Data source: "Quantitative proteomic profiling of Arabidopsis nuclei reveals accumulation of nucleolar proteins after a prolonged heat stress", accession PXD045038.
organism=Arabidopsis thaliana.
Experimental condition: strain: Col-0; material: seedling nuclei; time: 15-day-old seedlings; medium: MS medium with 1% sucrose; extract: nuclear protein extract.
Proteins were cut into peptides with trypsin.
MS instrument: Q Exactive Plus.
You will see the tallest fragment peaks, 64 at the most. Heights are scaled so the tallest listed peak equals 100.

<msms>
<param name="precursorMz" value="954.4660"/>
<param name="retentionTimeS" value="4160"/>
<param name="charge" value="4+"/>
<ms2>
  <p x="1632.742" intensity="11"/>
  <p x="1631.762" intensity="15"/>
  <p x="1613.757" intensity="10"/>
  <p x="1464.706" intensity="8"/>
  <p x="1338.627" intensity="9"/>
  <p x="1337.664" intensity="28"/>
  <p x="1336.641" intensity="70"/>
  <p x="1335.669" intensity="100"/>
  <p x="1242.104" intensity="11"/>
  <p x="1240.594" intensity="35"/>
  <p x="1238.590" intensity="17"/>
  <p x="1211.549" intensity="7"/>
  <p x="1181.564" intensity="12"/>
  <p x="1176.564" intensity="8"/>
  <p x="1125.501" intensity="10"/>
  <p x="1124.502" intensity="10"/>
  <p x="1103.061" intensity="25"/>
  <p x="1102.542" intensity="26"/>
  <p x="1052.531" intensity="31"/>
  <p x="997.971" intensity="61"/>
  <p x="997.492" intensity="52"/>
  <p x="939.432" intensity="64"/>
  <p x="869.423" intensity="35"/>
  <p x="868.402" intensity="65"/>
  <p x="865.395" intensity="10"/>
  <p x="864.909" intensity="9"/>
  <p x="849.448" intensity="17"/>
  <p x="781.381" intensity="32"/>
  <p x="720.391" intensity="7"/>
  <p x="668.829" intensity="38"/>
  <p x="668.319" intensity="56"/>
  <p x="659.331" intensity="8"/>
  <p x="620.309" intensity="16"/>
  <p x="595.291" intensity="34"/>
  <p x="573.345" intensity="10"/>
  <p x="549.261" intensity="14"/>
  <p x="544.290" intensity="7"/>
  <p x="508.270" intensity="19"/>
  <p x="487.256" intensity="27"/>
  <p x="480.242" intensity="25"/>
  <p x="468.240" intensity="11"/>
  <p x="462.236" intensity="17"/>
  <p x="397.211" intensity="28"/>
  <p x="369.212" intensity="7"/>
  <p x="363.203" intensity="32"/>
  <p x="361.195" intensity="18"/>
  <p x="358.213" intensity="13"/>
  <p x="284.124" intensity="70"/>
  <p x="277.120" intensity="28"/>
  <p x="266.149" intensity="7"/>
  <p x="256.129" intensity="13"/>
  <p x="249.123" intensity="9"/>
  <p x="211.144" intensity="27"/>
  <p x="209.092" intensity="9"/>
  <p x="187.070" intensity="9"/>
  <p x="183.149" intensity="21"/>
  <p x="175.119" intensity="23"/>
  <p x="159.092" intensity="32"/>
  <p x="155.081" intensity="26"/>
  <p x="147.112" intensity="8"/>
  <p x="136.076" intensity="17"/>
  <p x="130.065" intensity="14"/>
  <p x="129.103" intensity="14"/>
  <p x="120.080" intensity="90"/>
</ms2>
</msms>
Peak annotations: 175.119 = y1; 361.195 = y2; 508.270 = y3; 595.291 = y4; 781.381 = y5; 868.402 = y6; 939.432 = y7; 1052.531 = y8; 1181.564 = y9; 1238.590 = y10; 1335.669 = y11; 668.319 = y11++; 1464.706 = y12; 209.092 = b2; 480.242 = b5; 1211.549 = b12; 1631.762 = b15; 864.909 = b16++; 997.492 = b19++; 1102.542 = b21++; 1240.594 = b23++; 659.331 = y11-H2O++; 462.236 = b5-H2O; 549.261 = b6-H2O; 620.309 = b7-H2O; 1613.757 = b15-H2O; 155.081 = internal-PG; 183.149 = internal-PI-CO; 187.070 = internal-GE; 211.144 = internal-PI; 249.123 = internal-FE-CO; 266.149 = internal-PPA; 277.120 = internal-FE; 284.124 = internal-EPG; 358.213 = internal-PLF; 363.203 = internal-PPPA; 369.212 = internal-PIGT; 468.240 = internal-PGELA; 487.256 = internal-PLFE; 120.080 = F immonium; 136.076 = Y immonium; 159.092 = W immonium
Interpretation: (pyro)-QPIGTSAQSDKDYKEPPPAPLFEPGELASWSFWR (confidence 0.99)
Modified residues: cyclisation to pyroglutamate on the N-terminus
Elemental formula: C177H252N42O53
Calculated monoisotopic mass: 3813.8315 Da
Precursor neutral mass: 3813.835 Da
Order not shown by the fragments: Q1-P2, I3-T5, S6-D12, Y13-E15, P17-A19, P20-L21